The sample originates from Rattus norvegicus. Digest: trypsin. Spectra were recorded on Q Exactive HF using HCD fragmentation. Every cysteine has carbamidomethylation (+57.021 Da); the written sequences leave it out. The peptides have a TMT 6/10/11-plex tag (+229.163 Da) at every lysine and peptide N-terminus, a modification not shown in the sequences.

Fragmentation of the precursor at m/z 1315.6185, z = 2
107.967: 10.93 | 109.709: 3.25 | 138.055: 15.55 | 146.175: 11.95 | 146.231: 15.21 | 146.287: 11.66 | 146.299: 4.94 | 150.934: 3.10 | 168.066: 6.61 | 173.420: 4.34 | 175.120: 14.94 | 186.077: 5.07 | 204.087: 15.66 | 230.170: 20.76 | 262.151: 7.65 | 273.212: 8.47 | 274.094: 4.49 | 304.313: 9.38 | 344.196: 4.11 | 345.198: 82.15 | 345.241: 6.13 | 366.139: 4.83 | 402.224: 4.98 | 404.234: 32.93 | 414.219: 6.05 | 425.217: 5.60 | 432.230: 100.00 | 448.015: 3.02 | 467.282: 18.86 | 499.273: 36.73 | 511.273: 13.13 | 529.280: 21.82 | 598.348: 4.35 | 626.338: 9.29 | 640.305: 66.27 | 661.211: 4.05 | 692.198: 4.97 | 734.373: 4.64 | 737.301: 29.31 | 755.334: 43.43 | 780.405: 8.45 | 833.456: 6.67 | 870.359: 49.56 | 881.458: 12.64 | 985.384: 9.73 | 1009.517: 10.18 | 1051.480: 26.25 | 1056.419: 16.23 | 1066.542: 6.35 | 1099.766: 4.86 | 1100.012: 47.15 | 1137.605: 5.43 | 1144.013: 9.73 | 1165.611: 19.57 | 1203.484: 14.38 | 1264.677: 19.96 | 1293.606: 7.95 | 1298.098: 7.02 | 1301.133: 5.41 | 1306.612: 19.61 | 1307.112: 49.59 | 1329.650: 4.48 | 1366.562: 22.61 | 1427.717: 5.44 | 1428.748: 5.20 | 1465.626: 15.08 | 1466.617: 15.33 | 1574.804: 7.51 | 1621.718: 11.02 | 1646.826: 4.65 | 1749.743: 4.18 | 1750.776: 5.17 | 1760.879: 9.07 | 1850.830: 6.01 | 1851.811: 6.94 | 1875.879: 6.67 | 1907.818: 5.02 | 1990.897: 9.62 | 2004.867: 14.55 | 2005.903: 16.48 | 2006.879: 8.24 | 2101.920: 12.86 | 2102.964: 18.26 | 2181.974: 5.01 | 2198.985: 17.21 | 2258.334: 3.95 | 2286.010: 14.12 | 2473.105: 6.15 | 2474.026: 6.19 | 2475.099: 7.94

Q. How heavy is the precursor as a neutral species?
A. The neutral mass is 2629.222 Da, from (m/z − 1.00728) × 2.

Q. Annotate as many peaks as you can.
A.
175.12  y1+ +R
262.15  y2+ +S
425.22  y3+ +Y
640.31  y5+ +NT
755.33  y6+ +D
870.36  y7+ +D
985.38  y8+ +D
1056.42  y9+ +A
1203.48  y10+ +F
1366.56  y11+ +Y
1465.63  y12+ +V
1621.72  y14+ +GV
1749.74  y15+ +Q
1850.83  y16+ +T
1907.82  y17+ +G
2004.87  y18+ +P
2101.92  y19+ +P
1051.48  y19++
2198.99  y20+ +P
1100.01  y20++
2286.01  y21+ +S
345.20  b1+ +D
432.23  b2+ +S
529.28  b3+ +P
626.34  b4+ +P
780.41  b6+ +PG
881.46  b7+ +T
1009.52  b8+ +Q
1066.54  b9+ +G
1165.61  b10+ +V
1264.68  b11+ +V
1427.72  b12+ +Y
1574.80  b13+ +F
1760.88  b15+ +AD
1875.88  b16+ +D
1990.90  b17+ +D
2181.97  y20-NH3+
414.22  b2-H2O+
511.27  b3-H2O+
404.23  a2+
1137.61  a10+
1306.61  prec-H2O++
1307.11  prec-NH3++
230.17  tag ion
1466.62  y12+ iso1

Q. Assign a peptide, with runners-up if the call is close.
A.
* DSPPPGTQGVVYFADDDNTYSR, very high, 99%

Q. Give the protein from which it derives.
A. Galactosylgalactosylxylosylprotein 3-beta-glucuronosyltransferase (B3gat3, F7FLQ5), residues 180 to 201; number of other genes with the same peptide: 1.

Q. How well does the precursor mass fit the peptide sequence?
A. Expected m/z 1315.6140; deviation +3.4 ppm.

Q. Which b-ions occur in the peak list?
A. b1, b2, b3, b4, b6, b7, b8, b9, b10, b11, b12, b13, b15, b16 and b17.